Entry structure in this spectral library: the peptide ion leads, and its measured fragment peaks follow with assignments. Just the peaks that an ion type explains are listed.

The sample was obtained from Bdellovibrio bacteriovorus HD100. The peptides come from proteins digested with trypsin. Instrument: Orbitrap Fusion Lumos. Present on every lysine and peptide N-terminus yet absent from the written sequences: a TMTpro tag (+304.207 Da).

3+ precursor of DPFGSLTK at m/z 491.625
120.081	38	imm F
267.683	3	y2-H2O²⁺
276.687	4	y2²⁺
305.214	14	intact tag
392.246	66	a1
396.250	3	y5-H2O²⁺
420.241	98	b1
451.319	65	y1
517.293	69	b2
534.357	4	y2-H2O
552.367	100	y2
636.367	11	a3
647.440	4	y3-H2O
664.361	23	b3
665.452	8	y3
721.383	33	b4
734.471	2	y4-H2O
780.422	11	a5
790.405	39	b5-H2O
791.495	5	y5-H2O
808.414	31	b5
809.507	4	y5
Confidence: secure, 99%

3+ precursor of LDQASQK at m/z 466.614
216.098	3	int. SQ
226.163	3	y1²⁺
244.093	3	int. DQ
281.680	12	y2-NH3²⁺
305.214	21	intact tag
325.195	5	y3-NH3²⁺
390.304	6	a1
418.298	37	b1
451.319	100	y1
533.325	97	b2
561.368	5	y2-H2O
562.352	30	y2-NH3
579.377	29	y2
633.387	11	a3
643.372	3	b3-H2O
649.386	5	y3-NH3
661.383	71	b3
666.411	23	y3
704.426	7	a4
715.399	3	b4-NH3
719.431	3	y4-H2O
732.418	19	b4
801.440	4	b5-H2O
Confidence: secure, 99%

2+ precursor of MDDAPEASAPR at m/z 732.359
227.102	4	int. PE
255.145	19	y2-NH3
272.171	8	y2
298.139	6	int. APE
305.213	3	intact tag
326.181	4	y3-NH3
343.208	4	y3
369.177	2	int. APEA
385.170	2	int. PEAS
408.259	5	a1
430.242	3	y4
436.255	9	b1
456.208	3	int. PEASA
501.277	30	y5
551.281	9	b2
666.308	36	b3
709.353	2	a4
710.346	3	y7-NH3
723.353	7	prec-H2O²⁺
727.373	13	y7
737.345	29	b4
780.394	3	y8-H2O
798.409	100	y8
895.425	2	y9-H2O
896.411	1	y9-NH3
913.435	35	y9
935.446	1	a6
963.439	9	b6
1010.449	2	y10-H2O
1011.440	2	y10-NH3
1028.461	11	y10
1034.479	4	b7
1093.514	2	a8
1103.500	3	b8-H2O
1121.509	5	b8
1164.546	1	a9
1174.535	4	b9-H2O
1192.546	5	b9
Confidence: secure, 99%

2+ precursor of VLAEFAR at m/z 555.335
175.119	53	y1
229.129	19	y2-NH3
246.155	7	y2
305.214	16	intact tag
314.169	6	int. LAE
330.144	4	int. AEF-H2O
348.154	6	int. AEF
376.197	20	y3-NH3
376.287	15	a1
393.224	67	y3
404.283	40	b1
419.191	4	int. AEFA
461.240	4	int. LAEF
505.240	6	y4-NH3
517.367	38	b2
522.266	8	y4
546.330	6	prec-H2O²⁺
588.404	46	b3
593.303	15	y5
689.450	8	a4
706.387	31	y6
717.445	100	b4
836.523	4	a5
864.513	26	b5
Confidence: secure, 99%

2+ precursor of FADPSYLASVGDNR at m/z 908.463
272.135	4	y2-NH3
289.161	31	y2
305.215	7	intact tag
424.289	7	a1
452.281	10	b1
523.319	6	b2
560.279	3	y5
638.346	48	b3
647.309	4	y6
718.347	5	y7
822.428	2	b5
831.423	3	y8
957.492	3	a6
985.494	4	b6
1098.582	5	b7
1178.576	100	y11
1337.713	2	b10-H2O
1364.643	4	y13
1527.762	4	b12
Confidence: secure, 99%